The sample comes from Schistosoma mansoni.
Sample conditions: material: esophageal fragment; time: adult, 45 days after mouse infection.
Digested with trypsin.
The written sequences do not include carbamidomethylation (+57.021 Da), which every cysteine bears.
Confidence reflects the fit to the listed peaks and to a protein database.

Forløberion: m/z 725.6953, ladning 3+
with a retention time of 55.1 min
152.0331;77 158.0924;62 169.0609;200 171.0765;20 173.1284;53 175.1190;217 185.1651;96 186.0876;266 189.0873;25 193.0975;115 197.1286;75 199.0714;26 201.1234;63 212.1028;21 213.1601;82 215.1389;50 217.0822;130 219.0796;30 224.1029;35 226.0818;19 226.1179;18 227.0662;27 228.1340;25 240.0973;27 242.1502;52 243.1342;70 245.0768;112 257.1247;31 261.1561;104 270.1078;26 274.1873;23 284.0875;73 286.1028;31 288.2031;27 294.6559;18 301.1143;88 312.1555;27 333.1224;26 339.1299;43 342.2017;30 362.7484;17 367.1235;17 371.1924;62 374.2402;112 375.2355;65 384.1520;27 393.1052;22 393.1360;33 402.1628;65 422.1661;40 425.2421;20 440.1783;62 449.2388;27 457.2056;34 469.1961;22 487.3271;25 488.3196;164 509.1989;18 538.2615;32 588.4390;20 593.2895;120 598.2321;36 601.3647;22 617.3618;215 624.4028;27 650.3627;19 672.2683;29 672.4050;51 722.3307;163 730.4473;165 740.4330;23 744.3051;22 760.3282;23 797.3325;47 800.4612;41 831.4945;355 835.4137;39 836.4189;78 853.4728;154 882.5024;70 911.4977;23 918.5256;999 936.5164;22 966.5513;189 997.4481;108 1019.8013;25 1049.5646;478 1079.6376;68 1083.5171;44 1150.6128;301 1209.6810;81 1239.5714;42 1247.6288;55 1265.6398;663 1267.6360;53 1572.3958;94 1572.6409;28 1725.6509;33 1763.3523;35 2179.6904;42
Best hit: AM[Oxidation]NLENAASESIQQANLLNK (very likely)
Modified residues: oxidation on M2
Error: +0.1 ppm
Intensity explained: 6%
Bonds covered: 9 of 19
Organism: Schistosoma mansoni
Order taken from the database: A1-M2, L4-A7, A8-Q13, N19-K20
Peak identities: 219.0796 b2, 261.1561 y2, 333.1224 b3, 374.2402 y3, 487.3271 y4, 601.3647 y5, 672.2683 b6-NH3, 672.4050 y6, 760.3282 b7, 800.4612 y7, 911.4977 y8-NH3
Further peaks fit a co-eluting peptide: GQDTMSTIELSLR, charge 2, m/z 725.87; its peaks: 175.1190 y1, 186.0876 b2, 288.2031 y2, 301.1143 b3, 375.2355 y3, 402.1628 b4, 488.3196 y4, 617.3618 y5, 730.4473 y6, 831.4945 y7, 918.5256 y8, 1049.5646 y9, 1150.6128 y10, 1265.6398 y11